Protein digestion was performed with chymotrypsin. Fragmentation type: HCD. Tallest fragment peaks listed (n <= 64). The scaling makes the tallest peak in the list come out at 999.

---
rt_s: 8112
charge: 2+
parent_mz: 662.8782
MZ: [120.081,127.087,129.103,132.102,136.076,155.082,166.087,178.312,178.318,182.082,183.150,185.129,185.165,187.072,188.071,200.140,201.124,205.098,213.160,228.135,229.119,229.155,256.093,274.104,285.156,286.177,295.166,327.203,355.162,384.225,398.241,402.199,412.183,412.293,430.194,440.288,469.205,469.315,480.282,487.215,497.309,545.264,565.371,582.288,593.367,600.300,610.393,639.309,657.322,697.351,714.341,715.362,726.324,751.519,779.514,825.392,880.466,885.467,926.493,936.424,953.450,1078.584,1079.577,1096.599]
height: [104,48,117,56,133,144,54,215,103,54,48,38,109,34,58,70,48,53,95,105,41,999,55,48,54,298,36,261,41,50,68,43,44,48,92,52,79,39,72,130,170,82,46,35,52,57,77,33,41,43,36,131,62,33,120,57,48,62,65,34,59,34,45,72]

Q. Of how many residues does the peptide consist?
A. Residue count: 14.

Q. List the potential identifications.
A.
1. VINIGIGGSDLGPL (0.99)

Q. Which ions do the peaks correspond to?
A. GP-CO internal at 127.087, y1 at 132.102, GP internal at 155.082, a2 at 185.165, IN-CO internal at 200.140, DL-CO internal at 201.124, b2 at 213.160, IN internal at 228.135, DL internal at 229.119, y2 at 229.155, NIG internal at 285.156, y3 at 286.177, b3 at 327.203, INIG internal at 398.241, a4 at 412.293, b4 at 440.288, a5 at 469.315, b5-NH3 at 480.282, b5 at 497.309, b6-NH3 at 593.367, b6 at 610.393, y8-H2O at 697.351, y8 at 715.362, y10 at 885.467, b10 at 926.493, b12-H2O at 1078.584, b12-NH3 at 1079.577, b12 at 1096.599

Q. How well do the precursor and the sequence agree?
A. Calculation gives m/z 662.8772, hence an error of +1.5 ppm.

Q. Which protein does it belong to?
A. Glucose-6-phosphate isomerase (GPI, P06744), residues 152 to 165.